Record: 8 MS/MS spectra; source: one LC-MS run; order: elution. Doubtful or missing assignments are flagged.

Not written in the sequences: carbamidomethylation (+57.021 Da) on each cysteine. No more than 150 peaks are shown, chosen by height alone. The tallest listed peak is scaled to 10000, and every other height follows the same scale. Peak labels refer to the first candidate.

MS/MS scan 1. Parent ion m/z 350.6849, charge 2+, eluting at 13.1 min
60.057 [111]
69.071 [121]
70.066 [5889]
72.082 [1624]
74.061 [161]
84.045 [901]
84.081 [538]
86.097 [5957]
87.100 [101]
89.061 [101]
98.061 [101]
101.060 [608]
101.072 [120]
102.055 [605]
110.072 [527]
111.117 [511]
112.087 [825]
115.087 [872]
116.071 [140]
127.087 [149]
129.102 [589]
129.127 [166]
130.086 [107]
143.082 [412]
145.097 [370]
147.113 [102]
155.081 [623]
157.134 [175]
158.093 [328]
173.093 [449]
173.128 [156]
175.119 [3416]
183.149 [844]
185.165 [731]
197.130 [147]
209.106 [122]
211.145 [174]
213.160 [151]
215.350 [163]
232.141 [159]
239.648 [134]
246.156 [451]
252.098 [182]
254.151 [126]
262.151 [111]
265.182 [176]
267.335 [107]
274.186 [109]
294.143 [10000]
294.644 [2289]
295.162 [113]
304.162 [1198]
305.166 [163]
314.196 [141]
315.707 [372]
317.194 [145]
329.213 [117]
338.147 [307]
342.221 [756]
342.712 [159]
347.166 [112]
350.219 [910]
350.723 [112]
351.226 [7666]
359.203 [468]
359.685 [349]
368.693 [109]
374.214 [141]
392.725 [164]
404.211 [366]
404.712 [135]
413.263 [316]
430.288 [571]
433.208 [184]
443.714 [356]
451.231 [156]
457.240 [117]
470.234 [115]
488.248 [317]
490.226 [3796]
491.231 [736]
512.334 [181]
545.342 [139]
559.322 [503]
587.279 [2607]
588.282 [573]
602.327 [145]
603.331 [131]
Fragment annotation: no ion series assigned
Possible peptides: no confident match

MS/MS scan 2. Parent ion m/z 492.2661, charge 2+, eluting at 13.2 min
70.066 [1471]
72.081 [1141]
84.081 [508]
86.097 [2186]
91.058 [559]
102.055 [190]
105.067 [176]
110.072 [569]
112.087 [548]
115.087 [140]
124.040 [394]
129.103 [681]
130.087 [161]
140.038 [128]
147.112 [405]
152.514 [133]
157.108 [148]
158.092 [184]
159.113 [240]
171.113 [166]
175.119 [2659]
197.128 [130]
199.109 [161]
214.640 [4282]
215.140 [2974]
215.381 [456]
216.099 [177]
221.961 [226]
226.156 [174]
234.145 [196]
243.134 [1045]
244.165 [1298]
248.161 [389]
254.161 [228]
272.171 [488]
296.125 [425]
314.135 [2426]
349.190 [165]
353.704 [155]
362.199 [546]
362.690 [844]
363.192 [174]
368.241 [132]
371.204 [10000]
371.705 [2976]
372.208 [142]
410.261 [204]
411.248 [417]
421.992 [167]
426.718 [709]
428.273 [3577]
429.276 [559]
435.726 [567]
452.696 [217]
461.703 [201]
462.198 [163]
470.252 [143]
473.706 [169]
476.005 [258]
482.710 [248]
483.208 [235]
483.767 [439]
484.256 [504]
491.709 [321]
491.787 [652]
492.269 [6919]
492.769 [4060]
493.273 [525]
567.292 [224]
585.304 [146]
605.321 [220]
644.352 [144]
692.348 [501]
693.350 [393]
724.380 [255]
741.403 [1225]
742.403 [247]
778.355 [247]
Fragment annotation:
y1 +R 175.119
y3 +PR 428.273
y5 +TD 644.352
y6 +P 741.403
y6++ 371.204
y7++ +E 435.726
b2 +LE 243.134
y1-H2O 157.108
y1-NH3 158.092
y3-H2O 410.261
y3-NH3 411.248
y6-NH3 724.380
y6-H2O++ 362.199
y6-NH3++ 362.690
y7-H2O++ 426.718
precursor++ 492.269
int PT-CO 171.113
int PT 199.109
int PR 254.161
int PTD-H2O 296.125
int PTD 314.135
int PTDPR 567.292
imm. P 70.066
imm. L/I 86.097
imm. E 102.055
imm. R-NH3 112.087
y6-NH3++ 13C 363.192
y6++ 13C 371.705
y6++ 13C2 372.208
y3 13C 429.276
precursor++ 13C 492.769
precursor++ 13C2 493.273
y6 13C 742.403
Possible peptides:
1. LEPTDPRR (probable, 90%)
Backbone bonds with an ion: 5 of 7
Protein: Glycosyl hydrolase (glgX, Q0RDG1)
Position in protein: 310-317

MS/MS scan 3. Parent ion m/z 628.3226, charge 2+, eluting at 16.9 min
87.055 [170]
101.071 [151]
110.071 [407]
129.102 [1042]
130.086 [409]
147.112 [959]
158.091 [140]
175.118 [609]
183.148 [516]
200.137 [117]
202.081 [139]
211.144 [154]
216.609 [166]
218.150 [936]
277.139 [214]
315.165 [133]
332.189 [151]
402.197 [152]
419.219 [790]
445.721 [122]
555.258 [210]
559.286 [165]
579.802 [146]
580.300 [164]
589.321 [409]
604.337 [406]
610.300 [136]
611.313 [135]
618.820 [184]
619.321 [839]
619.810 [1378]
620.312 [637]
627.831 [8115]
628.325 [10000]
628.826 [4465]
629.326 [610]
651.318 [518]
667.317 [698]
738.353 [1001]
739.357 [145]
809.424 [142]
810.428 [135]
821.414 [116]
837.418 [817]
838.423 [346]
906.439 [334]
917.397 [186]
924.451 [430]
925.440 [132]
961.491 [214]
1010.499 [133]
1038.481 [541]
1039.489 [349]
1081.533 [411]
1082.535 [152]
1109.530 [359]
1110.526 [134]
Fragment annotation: no ion series assigned
Possible peptides: no confident match

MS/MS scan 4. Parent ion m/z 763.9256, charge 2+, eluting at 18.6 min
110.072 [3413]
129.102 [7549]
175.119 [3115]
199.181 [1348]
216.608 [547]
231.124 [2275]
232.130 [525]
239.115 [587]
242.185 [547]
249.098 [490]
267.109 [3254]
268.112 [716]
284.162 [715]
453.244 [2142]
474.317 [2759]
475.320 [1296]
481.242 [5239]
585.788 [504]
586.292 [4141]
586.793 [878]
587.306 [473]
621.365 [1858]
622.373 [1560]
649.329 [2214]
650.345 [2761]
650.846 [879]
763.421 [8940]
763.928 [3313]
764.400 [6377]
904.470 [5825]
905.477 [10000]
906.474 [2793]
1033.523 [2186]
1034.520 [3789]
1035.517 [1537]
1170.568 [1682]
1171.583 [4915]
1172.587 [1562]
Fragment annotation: no ion series assigned
Possible peptides: unknown

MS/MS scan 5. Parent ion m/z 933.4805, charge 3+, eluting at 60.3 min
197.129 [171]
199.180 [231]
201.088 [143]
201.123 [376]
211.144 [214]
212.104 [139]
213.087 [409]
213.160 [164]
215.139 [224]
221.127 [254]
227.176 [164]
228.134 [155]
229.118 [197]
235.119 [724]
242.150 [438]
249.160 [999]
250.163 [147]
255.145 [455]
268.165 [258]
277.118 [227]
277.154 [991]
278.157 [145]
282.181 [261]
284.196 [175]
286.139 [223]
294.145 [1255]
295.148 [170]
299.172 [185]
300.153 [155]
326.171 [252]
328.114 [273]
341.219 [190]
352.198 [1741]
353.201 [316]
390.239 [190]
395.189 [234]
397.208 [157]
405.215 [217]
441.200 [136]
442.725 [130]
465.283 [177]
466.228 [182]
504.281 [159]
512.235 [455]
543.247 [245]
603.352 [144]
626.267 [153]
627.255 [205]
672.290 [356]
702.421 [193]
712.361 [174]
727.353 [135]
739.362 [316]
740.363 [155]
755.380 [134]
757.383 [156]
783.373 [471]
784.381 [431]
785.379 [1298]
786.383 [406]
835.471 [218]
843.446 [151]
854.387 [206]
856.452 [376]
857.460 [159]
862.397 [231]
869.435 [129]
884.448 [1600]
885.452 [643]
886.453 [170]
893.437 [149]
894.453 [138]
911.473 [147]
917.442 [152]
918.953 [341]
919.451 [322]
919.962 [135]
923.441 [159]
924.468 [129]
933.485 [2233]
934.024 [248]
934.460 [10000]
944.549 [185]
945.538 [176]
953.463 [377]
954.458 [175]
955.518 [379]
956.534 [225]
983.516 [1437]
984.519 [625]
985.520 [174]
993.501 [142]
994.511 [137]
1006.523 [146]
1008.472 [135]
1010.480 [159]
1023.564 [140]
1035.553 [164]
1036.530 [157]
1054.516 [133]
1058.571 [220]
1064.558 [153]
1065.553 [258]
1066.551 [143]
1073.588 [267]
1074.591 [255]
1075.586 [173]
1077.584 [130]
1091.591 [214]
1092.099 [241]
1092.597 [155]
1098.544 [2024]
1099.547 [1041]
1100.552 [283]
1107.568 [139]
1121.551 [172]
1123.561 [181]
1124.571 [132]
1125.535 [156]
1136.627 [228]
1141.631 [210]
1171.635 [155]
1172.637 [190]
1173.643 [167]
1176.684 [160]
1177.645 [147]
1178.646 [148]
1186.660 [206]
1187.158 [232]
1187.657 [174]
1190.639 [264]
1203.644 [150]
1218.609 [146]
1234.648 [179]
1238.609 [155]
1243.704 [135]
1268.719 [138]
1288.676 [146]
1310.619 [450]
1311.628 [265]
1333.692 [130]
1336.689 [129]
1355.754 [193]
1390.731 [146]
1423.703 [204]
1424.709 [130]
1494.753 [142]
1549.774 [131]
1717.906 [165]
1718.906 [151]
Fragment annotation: no ion series assigned
Possible peptides: unknown

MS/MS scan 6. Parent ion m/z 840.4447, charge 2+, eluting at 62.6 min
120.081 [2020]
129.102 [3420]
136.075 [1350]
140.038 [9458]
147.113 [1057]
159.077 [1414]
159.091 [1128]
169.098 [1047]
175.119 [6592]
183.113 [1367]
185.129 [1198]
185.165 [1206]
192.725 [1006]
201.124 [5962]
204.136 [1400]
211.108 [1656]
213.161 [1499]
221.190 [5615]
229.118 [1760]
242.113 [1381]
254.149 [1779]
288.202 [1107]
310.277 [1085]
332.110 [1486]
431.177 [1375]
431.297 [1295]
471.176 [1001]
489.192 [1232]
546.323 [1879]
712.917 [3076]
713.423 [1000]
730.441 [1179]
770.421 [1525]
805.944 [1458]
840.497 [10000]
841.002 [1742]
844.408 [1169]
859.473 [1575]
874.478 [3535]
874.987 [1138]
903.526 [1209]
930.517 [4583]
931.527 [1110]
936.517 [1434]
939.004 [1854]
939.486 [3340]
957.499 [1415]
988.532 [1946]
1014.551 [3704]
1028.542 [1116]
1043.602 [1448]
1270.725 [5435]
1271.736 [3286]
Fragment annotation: no ion series assigned
Possible peptides: none found

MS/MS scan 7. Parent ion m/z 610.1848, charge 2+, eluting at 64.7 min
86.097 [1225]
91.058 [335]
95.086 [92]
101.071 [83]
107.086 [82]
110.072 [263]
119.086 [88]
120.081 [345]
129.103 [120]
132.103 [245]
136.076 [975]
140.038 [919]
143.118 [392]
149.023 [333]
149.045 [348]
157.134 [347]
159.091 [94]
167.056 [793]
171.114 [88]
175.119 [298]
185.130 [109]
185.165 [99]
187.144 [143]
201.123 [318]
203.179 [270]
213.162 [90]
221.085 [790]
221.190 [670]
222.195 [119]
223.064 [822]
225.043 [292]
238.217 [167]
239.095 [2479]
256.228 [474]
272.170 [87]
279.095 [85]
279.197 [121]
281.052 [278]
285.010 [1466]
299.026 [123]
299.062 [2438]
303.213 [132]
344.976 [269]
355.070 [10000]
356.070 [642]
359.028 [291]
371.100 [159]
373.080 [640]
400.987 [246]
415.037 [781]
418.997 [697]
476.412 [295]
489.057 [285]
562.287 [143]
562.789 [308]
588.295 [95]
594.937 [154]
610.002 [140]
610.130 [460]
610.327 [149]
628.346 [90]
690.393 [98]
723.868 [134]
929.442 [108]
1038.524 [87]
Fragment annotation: no ion series assigned
Possible peptides: unassigned

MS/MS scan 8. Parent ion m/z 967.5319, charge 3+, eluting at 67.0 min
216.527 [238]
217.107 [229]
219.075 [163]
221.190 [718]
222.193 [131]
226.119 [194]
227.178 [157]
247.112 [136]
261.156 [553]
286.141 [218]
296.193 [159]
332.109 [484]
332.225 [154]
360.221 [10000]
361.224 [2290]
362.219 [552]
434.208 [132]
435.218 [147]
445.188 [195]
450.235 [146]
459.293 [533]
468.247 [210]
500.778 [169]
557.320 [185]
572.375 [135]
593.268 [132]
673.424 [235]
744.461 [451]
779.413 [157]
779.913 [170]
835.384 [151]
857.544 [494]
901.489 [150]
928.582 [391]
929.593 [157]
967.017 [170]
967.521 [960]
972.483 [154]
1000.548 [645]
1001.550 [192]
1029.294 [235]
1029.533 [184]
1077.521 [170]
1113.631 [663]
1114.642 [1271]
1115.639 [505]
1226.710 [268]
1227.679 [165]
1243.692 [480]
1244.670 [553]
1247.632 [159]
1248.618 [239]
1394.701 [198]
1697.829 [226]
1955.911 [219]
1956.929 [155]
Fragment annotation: no ion series assigned
Possible peptides: unknown
A peptide near this m/z would explain some peaks: VM(ox)QTSKPLVIISEDVEGEALATLVVNK [z=3] - b2 247.112, y2 261.156, y3 360.221, y4 459.293, y5 572.375, y6 673.424, y7 744.461, y8 857.544, y9 928.582, b9 1000.548, b10 1113.631, y11 1114.642, b11 1226.710, y12 1243.692

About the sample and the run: Origin (species): Frankia alni ACN14a. Proteins were digested with trypsin. The peptides were measured on Q Exactive.